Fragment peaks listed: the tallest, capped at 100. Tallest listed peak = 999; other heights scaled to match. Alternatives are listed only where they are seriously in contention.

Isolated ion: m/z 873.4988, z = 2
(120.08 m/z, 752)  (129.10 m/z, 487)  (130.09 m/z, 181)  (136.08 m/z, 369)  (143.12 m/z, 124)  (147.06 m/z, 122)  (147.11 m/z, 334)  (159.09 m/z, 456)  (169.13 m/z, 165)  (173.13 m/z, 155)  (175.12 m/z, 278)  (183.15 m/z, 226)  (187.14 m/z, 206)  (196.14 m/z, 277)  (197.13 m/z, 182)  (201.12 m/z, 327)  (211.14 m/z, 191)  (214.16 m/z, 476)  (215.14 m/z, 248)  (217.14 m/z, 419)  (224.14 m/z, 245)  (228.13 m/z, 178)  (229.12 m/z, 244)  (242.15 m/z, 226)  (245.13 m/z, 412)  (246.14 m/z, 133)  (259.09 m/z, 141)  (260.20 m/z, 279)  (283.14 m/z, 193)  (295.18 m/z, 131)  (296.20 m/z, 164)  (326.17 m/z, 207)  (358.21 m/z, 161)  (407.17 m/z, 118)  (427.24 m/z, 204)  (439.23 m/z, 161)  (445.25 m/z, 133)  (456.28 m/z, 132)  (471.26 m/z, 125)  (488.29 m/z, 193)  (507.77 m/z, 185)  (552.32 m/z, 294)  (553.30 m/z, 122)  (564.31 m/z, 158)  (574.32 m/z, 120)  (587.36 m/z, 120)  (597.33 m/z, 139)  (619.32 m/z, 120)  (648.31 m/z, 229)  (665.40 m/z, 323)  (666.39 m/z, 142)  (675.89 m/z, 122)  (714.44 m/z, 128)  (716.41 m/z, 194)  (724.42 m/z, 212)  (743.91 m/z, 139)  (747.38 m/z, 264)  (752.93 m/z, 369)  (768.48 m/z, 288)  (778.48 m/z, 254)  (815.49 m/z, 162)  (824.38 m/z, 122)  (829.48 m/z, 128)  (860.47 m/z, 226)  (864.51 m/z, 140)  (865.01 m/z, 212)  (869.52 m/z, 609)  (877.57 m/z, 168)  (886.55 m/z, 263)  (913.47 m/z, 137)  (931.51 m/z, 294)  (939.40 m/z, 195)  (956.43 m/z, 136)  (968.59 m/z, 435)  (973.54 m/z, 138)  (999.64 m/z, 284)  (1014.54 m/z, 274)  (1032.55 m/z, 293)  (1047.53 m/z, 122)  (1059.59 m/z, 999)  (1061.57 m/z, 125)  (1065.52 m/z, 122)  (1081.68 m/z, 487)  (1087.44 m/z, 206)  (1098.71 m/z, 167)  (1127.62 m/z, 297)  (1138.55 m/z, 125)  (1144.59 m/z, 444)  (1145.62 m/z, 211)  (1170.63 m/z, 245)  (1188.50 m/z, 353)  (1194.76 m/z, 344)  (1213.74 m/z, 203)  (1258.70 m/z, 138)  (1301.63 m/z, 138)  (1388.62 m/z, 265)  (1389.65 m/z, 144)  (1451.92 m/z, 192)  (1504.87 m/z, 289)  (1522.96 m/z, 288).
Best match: (+57.02)-AIGPHDVLATLLNNLK
Certainty: 50%
Next best: none of these, 50%
Measured neutral mass: 1744.983 Da
Fragment ions: 147.11 is y1 +K | 260.20 is y2 +L | 488.29 is y4 +NN | 714.44 is y6 +LL | 815.49 is y7 +T | 886.55 is y8 +A | 999.64 is y9 +L | 1213.74 is y11 +DV | 675.89 is y12^2 +H | 724.42 is y13^2 +P | 1504.87 is y14 +G | 752.93 is y14^2 | 242.15 is b2 +(+57.02)-AI | 648.31 is b6 | 747.38 is b7 +V | 860.47 is b8 +L | 931.51 is b9 +A | 1032.55 is b10 +T | 1145.62 is b11 +L | 1258.70 is b12 +L | 743.91 is b14^2 +NN | 129.10 is y1-H2O | 130.09 is y1-NH3 | 471.26 is y4-NH3 | 869.52 is y8-NH3 | 1081.68 is y10-NH3 | 224.14 is b2-H2O | 1014.54 is b10-H2O | 507.77 is b10-H2O^2 | 1127.62 is b11-H2O | 564.31 is b11-H2O^2 | 214.16 is a2 | 864.51 is precursor-H2O^2 | 407.17 is internal GPHD | 865.01 is precursor-H2O^2 13C

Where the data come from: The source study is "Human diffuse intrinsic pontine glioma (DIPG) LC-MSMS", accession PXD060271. Sample species: Homo sapiens. Sample details: material: cells; extract: anti-Flag immunoprecipitation. Peptides were generated by digestion with trypsin. Acquisition: HCD on Q Exactive HF.